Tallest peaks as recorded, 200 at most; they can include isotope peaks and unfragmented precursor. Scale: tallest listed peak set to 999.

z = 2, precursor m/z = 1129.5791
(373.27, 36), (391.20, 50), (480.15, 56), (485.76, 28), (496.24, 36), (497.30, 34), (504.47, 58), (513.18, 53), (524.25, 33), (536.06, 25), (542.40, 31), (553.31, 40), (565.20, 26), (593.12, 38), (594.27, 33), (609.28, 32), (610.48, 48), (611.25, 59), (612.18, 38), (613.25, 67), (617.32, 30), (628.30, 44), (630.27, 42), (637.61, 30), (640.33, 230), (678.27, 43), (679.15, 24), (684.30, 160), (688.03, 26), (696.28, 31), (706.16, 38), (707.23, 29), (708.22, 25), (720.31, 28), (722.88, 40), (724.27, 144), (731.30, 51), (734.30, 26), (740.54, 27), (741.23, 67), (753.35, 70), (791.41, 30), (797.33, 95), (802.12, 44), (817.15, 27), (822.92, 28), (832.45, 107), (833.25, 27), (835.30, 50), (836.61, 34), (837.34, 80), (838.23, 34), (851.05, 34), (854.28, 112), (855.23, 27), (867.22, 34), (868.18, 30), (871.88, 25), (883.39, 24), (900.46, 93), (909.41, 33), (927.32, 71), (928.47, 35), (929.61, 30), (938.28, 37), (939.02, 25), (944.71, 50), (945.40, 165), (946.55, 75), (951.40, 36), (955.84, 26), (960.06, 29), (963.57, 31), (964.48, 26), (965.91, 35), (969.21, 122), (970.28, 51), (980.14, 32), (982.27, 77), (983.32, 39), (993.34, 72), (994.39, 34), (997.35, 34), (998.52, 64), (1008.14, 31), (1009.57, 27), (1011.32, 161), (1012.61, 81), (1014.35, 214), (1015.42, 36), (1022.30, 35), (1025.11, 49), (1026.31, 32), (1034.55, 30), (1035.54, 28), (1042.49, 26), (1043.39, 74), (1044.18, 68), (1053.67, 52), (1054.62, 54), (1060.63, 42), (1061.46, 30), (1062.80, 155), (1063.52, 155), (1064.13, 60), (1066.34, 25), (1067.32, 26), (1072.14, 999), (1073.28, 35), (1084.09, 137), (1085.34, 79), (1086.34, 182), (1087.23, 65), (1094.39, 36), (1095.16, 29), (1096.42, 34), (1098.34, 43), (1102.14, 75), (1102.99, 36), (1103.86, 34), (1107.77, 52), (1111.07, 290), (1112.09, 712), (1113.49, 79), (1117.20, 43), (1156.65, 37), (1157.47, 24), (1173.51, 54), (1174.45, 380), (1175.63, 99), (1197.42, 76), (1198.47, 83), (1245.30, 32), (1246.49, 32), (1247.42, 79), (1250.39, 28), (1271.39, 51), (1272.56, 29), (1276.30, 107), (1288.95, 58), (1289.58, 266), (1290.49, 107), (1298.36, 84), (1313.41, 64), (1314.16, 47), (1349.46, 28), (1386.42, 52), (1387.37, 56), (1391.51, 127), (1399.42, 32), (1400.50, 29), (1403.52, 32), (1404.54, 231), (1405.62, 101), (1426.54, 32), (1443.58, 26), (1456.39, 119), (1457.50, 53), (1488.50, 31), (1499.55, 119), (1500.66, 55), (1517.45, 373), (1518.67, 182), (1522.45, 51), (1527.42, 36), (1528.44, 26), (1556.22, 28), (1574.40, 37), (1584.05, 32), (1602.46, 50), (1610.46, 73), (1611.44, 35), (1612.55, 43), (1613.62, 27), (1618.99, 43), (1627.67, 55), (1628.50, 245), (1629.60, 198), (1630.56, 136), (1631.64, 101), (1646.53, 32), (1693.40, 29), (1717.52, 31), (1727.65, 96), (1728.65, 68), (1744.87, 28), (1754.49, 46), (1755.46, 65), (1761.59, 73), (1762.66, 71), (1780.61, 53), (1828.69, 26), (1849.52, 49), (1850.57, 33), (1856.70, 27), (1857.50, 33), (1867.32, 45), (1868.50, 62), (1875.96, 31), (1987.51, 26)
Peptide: DGPLNMILDDGGDLTNLIHTK[+6.0201]
Estimated probability: 99%
Alternative assignments: none in contention
Calculated monoisotopic mass: 2257.1356 Da
Intensity explained: 31%
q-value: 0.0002
Measured neutral mass: 2257.144 Da
Residues the ladder does not order: G2-I7, L17-K21
Fragment ions: 617.32 = y5 | 724.27 = b7-NH3 | 731.30 = y6 | 741.23 = b7 | 832.45 = y7 | 833.25 = y7 13C | 837.34 = b8-NH3 | 838.23 = b8-NH3 13C | 854.28 = b8 | 855.23 = b8 13C | 945.40 = y8 | 946.55 = y8 13C | 969.21 = b9 | 970.28 = b9 13C | 1062.80 = y20-H2O++ | 1066.34 = b10-H2O | 1067.32 = b10-NH3 | 1072.14 = y20++ | 1084.09 = b10 | 1174.45 = y11 | 1175.63 = y11 13C | 1198.47 = b12 | 1289.58 = y12 | 1290.49 = y12 13C | 1313.41 = b13 | 1404.54 = y13 | 1405.62 = y13 13C | 1426.54 = b14 | 1499.55 = y14-H2O or a15 | 1517.45 = y14 | 1527.42 = b15 | 1528.44 = b15 13C

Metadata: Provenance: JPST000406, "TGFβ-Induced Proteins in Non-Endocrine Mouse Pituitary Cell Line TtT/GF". Origin (species): Mus musculus. The study asks which proteins are induced by TGFβ in the mouse pituitary cell line TtT/GF, which has folliculostellate and pericyte-like properties. SILAC was used: vehicle-treated cells in light medium were mixed with heavy-labelled cells treated with TGFβ or with the TGFβ receptor I inhibitor SB431542, in three experiments, with fractionated samples measured twice. Experimental condition: strain: TtT/GF; material: cultured cells; silac mix: vehicle (light) and SB431542 TGFβ receptor I inhibitor (heavy); fraction: fraction 1. The sample was digested using trypsin. Recorded on LTQ Orbitrap. The fragment scans are low resolution (about ±0.5 m/z).